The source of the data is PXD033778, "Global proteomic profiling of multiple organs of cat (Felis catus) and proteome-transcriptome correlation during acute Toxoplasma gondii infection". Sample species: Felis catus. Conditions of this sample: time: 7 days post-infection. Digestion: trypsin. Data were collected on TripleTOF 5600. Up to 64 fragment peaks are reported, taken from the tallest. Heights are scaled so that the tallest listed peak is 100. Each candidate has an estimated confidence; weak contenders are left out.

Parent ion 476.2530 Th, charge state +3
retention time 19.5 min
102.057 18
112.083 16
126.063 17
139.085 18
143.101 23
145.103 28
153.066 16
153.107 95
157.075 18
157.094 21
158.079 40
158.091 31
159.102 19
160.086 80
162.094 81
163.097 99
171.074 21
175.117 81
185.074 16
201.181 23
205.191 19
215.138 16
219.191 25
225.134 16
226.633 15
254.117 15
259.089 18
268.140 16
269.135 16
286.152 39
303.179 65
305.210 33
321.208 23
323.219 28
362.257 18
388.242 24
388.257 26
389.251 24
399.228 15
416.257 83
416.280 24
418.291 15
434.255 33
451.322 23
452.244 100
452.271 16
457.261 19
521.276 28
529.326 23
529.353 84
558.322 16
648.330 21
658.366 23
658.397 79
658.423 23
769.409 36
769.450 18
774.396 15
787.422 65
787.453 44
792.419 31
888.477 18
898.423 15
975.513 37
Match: (+304.21)-M(+15.99)STEEIIQR 99%
Calculated mass: 1425.7440 Da
Precursor mass error: -4.8 ppm
Share of listed intensity explained: 37%
Backbone bonds with an ion: 8 of 8
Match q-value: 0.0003
From protein: AAA+ ATPase domain-containing protein (PSMC3, A0ABI7ZBW6)
Organism: Felis catus
Fragment annotation:
* 158.091 = y1-NH3
* 175.117 = y1
* 286.152 = y2-NH3
* 303.179 = y2
* 399.228 = y3-NH3
* 416.257 = y3
* 452.244 = b1
* 521.276 = b2-H2O
* 529.353 = y4
* 658.397 = y5
* 769.409 = y6-H2O
* 787.422 = y6
* 888.477 = y7
* 898.423 = b5
* 975.513 = y8